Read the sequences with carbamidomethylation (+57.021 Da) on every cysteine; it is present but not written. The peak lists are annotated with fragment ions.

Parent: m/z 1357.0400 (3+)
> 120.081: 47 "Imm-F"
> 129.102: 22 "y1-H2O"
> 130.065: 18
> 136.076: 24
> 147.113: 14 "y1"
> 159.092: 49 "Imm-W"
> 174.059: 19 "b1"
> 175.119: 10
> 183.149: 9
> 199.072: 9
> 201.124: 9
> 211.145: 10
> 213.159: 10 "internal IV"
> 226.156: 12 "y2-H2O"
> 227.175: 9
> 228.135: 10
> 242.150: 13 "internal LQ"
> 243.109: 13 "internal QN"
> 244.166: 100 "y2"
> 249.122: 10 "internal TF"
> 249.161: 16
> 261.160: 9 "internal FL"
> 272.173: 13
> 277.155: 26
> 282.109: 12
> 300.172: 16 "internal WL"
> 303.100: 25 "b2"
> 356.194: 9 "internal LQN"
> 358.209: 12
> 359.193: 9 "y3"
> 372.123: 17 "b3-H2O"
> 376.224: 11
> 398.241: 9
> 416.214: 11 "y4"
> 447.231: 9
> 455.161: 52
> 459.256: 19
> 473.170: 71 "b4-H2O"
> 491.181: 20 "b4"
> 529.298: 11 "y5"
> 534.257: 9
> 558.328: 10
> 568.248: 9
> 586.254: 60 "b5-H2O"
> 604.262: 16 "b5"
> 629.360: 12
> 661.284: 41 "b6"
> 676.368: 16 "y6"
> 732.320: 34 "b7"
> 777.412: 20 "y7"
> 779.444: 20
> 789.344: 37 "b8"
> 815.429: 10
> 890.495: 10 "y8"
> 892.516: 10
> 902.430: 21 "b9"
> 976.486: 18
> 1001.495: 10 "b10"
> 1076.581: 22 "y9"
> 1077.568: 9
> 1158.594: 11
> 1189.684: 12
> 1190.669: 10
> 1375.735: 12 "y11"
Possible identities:
* [Acetyl]-MESTLGAGIVIAEALQNQLAWLENVWLWITFLGDPK	near certain
PTMs: acetylation on the N-terminus
Calculated monoisotopic mass: 4068.1071 Da
Cleavages seen: 19 of 35
Organism: Homo sapiens
Measured neutral mass: 4068.098 Da
Stretches of unproven order: S3-T4, I11-V25, W26-L27

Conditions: Species: Homo sapiens. Recorded for this sample: material: ejaculated spermatozoa. Proteolysis was carried out with trypsin. The experiment used HCD for fragmentation.